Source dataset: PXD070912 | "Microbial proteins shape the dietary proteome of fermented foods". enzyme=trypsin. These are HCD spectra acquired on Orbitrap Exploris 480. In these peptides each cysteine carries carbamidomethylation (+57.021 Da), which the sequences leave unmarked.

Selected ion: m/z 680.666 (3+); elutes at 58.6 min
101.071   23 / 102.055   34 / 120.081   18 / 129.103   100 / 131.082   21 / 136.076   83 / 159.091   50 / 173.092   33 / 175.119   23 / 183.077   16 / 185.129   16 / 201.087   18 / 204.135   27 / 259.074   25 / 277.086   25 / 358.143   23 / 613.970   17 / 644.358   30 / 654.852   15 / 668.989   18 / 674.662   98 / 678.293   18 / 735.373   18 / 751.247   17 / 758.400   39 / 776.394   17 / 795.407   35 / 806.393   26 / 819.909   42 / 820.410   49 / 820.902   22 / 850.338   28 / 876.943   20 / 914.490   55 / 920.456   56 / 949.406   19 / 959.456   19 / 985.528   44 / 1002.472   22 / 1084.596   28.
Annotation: y2 at 204.135, y6 at 678.293, y7 at 806.393, y14++ at 795.407, y15++ at 876.943, y16++ at 920.456, y16+++ at 613.970, b2 at 201.087, y1-H2O at 129.103, b2-H2O at 183.077, a1 at 102.055, a2 at 173.092, precursor-H2O+++ at 674.662, imm Y at 136.076
Candidate: EASYDEIKNAIKEESEGK, 90%
Modified residues: none; Chemical formula: C86H138N22O35; Bond coverage: 6 of 17; Observed mass: 2038.976 Da; Residues whose order the peaks leave open: E1-A2, D5-I11, E13-E16, G17-K18